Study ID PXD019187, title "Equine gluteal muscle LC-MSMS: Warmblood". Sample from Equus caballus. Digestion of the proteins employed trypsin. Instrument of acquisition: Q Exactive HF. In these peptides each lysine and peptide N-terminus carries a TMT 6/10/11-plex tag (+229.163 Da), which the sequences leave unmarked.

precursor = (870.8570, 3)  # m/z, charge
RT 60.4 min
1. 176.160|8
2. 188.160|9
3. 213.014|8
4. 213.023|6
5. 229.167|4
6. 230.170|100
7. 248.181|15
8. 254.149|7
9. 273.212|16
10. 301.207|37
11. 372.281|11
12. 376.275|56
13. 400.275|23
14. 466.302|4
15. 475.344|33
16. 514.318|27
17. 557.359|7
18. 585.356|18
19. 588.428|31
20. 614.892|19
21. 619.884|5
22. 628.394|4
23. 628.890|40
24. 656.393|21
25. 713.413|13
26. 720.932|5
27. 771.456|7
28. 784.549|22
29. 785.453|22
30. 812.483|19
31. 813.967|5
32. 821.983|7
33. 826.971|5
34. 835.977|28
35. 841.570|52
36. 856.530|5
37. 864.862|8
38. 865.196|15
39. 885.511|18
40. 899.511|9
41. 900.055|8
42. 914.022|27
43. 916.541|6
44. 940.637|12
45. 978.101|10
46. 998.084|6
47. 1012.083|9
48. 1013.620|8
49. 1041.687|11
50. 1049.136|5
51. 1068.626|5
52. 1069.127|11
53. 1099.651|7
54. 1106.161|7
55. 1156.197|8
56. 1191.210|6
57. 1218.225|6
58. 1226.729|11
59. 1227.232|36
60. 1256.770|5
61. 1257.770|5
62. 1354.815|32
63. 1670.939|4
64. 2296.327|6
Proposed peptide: AVNAAGVSKPSETVGPVIVK 99%
PTMs: only the fixed ones | Molecular formula: C109[13C]12H207N26[15N]3O33 | Monoisotopic mass: 2609.5725 Da | Precursor error: -8.9 ppm | Share of listed intensity explained: 81% | Order not fixed by the main ion series: P16-V17
Fragment ions: 230.170: intact tag | 254.149: internal VGP | 273.212: a1 | 301.207: b1 | 372.281: a2 | 376.275: y1 | 400.275: b2 | 475.344: y2 | 514.318: b3 | 557.359: a4 | 585.356: b4 | 588.428: y3 | 619.884: b9-H2O²⁺ | 628.394: a5 | 628.890: b9²⁺ | 656.393: b5 | 713.413: b6 | 720.932: b11²⁺ | 784.549: y5 | 785.453: b12²⁺ | 812.483: b7 | 826.971: b13-H2O²⁺ | 835.977: b13²⁺ | 841.570: y6 | 864.862: prec-H2O³⁺ | 865.196: prec-NH3³⁺ | 885.511: b14²⁺ | 899.511: b8 | 900.055: y13²⁺ | 914.022: b15²⁺ | 940.637: y7 | 978.101: y15²⁺ | 1012.083: b17²⁺ | 1013.620: y16²⁺ | 1041.687: y8 | 1049.136: y17²⁺ | 1068.626: b18²⁺ | 1069.127: b18²⁺ M+1 | 1106.161: y18²⁺ | 1256.770: b9 | 1257.770: y10 | 1354.815: y11 | 1670.939: b13